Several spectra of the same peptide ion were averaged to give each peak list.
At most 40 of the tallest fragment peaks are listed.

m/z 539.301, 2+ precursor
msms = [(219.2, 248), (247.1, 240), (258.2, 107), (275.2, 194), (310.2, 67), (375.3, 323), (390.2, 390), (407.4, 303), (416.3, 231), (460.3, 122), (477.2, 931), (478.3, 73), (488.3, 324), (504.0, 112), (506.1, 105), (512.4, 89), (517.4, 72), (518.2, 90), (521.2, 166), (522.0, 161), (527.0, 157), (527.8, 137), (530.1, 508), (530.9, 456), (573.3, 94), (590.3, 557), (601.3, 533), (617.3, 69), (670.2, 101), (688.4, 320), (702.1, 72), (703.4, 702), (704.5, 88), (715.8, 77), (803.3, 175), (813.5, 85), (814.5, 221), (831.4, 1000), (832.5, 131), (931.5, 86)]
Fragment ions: [(275.2, "y2 +QK"), (390.2, "y3 +D"), (477.2, "y4 +S"), (590.3, "y5 +I"), (703.4, "y6 +L"), (831.4, "y7 +Q"), (416.3, "y7(2+)"), (247.1, "b2 +FV"), (375.3, "b3 +Q"), (488.3, "b4 +L"), (601.3, "b5 +I"), (688.4, "b6 +S"), (803.3, "b7 +D"), (931.5, "b8 +Q"), (258.2, "y2-NH3"), (573.3, "y5-NH3"), (813.5, "y7-H2O"), (814.5, "y7-NH3"), (219.2, "a2"), (530.1, "parent-H2O(2+)"), (478.3, "y4 M+1"), (704.5, "y6 M+1"), (832.5, "y7 M+1")]
ID: FVQLISDQK (0.99)
Modifications: none
Monoisotopic mass: 1076.5866 Da
Explained intensity: 76%
Bond coverage: 7 of 8
From protein: Homoserine O-acetyltransferase (met6, O60062)
Protein positions: 25-33
Species: Schizosaccharomyces pombe

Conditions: Organism of origin: Schizosaccharomyces pombe. Fragmentation | CID. Fragments were measured at unit resolution, so match them within 0.5 m/z.